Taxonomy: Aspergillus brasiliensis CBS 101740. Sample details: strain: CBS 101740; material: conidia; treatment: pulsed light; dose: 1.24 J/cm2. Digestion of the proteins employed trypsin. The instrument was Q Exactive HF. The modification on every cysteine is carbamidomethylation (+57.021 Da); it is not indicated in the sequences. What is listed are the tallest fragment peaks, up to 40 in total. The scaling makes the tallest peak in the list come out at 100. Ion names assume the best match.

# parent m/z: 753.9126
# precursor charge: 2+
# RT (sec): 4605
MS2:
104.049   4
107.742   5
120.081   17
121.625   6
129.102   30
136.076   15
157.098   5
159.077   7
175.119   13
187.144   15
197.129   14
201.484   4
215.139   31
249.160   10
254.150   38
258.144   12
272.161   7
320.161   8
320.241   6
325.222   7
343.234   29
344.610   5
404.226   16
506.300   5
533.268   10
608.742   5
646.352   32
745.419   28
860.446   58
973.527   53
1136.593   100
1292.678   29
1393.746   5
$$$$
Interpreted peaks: 1136.593 y(10), 860.446 y(8), 973.527 y(9), 254.150 b(3)-H2O, 646.352 y(6), 215.139 b(2), 129.102 int. GV-CO, 1292.678 y(12), 745.419 y(7), 404.226 y(4), 187.144 a(2), 136.076 Y immonium, 197.129 b(2)-H2O, 175.119 y(1), 258.144 int. TGV, 533.268 y(5), 320.161 int. GVY, 272.161 b(3), 159.077 int. TG, 157.098 int. GV, 1393.746 y(13)
Call: LTGVYLDVLESAAR (confidence 99%)
Modifications: none | Molecular formula: C67H111N17O22 | Calculated monoisotopic mass: 1505.8090 Da | Error: +1.1 ppm | Share of listed intensity explained: 84% | Cleavages seen: 11 of 13 | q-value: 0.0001 | Organism: Aspergillus brasiliensis | Stretches of unproven order: S11-A13